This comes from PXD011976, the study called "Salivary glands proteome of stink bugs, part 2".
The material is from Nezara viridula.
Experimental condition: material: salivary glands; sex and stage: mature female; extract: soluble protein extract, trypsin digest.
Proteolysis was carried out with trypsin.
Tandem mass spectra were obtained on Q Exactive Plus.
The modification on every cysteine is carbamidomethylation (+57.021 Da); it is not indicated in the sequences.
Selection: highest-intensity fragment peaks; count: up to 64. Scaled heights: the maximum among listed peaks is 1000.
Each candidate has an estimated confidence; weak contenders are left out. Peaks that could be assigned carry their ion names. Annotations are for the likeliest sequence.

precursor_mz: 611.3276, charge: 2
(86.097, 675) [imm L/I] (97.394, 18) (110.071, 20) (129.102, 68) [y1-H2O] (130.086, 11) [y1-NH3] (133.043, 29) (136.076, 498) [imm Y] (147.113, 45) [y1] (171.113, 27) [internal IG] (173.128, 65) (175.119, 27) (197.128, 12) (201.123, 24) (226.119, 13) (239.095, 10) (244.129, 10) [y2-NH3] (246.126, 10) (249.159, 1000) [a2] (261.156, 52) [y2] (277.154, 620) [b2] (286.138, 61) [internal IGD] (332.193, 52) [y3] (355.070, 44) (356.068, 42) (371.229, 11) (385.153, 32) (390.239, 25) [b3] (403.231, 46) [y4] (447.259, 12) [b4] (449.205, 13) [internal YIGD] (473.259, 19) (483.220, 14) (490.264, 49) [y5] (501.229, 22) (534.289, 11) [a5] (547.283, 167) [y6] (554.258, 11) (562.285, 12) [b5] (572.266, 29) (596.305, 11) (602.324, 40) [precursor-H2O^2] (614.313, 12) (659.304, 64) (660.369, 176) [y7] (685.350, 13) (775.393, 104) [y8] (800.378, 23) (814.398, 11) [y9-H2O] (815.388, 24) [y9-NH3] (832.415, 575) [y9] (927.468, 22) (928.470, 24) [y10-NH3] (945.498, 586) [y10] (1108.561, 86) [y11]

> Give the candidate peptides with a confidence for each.
IYIGDLGSAANK
P(correct): 99%
Runners-up: -

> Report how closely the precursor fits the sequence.
The calculated m/z comes out at 611.3273, for an error of +0.4 ppm.